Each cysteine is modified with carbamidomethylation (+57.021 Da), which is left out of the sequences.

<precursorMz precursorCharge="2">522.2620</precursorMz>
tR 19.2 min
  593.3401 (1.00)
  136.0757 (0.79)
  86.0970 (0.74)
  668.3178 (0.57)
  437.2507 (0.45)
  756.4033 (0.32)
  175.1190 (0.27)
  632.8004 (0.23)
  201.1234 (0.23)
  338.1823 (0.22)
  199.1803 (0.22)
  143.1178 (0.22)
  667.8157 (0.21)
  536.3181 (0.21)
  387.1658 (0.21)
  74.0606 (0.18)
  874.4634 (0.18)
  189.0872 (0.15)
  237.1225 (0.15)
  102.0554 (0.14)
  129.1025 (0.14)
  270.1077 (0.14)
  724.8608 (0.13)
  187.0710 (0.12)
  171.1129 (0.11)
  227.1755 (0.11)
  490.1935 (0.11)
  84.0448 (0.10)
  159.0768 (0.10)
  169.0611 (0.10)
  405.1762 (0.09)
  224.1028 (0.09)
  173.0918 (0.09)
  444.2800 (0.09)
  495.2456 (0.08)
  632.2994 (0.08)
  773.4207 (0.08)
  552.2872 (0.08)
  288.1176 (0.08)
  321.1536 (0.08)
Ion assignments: 175.1190 -> y1, 338.1823 -> y2, 437.2507 -> y3, 536.3181 -> y4, 593.3401 -> y5, 756.4033 -> y6, 187.0710 -> b2, 288.1176 -> b3, 321.1536 -> y2-17, 169.0611 -> b2-18, 270.1077 -> b3-18, 490.1935 -> b5-18, 102.0554 -> a1, 159.0768 -> a2, 74.0606 -> immonium T, 84.0448 -> immonium E-18, 136.0757 -> immonium Y
Top candidate: EGTYGVVYR - 99%
Modifications: none
Explained intensity: 51%
Bond coverage: 7 of 8
Precursor neutral mass: 1042.509 Da
Stretches of unproven order: E1-G2

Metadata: The biological source of the sample is Homo sapiens. Conditions of this sample: run type: fraction series; strain: Hep3B; material: cells; health: hepatocellular carcinoma; method: Q Exactive, data-dependent LC-MS/MS; fraction: fraction 20. Ion dissociation was performed by HCD.